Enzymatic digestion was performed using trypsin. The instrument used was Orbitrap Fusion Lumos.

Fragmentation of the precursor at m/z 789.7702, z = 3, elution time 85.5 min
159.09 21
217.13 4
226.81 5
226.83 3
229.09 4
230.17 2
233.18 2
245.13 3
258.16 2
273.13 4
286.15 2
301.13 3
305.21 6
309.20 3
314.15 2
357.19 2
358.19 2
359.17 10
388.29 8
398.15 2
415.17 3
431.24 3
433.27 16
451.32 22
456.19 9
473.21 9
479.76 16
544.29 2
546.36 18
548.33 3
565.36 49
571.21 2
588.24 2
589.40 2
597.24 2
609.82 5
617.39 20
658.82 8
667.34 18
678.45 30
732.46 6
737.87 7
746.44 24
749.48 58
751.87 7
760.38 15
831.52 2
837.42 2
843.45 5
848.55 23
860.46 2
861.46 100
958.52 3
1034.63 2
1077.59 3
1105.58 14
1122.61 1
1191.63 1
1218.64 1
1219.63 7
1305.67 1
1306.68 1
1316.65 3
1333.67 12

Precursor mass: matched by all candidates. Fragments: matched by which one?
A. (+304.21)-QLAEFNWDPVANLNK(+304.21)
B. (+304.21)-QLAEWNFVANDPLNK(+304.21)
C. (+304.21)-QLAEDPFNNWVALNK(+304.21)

C ((+304.21)-QLAEDPFNNWVALNK(+304.21)).

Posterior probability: 99%
Peak identities: b5 861.46; y4 749.48; y2 565.36; y3 678.45; b4 746.44; y5 848.55; y1 451.32; immonium W 159.09; b3 617.39; b2 546.36; b1 433.27; b7 1105.58; b9 1333.67; internal-PFN 359.17; internal-PFNN 473.21; b8 1219.63; intact tag 305.21; y4-NH3 732.46; b5-H2O 843.45; internal-PF-CO 217.13; internal-NN 229.09; internal-NW-CO 273.13; y2-NH3 548.33; internal-PF 245.13; internal-NW 301.13; internal-NNW 415.17; a7 1077.59; b6 958.52; b9-NH3 1316.65; internal-WV-CO 258.16; y6 1034.63; y5-NH3 831.52; a3 589.40; internal-WVA 357.19; internal-WV 286.15; a9 isotope 1306.68; a8 1191.63; a9 1305.67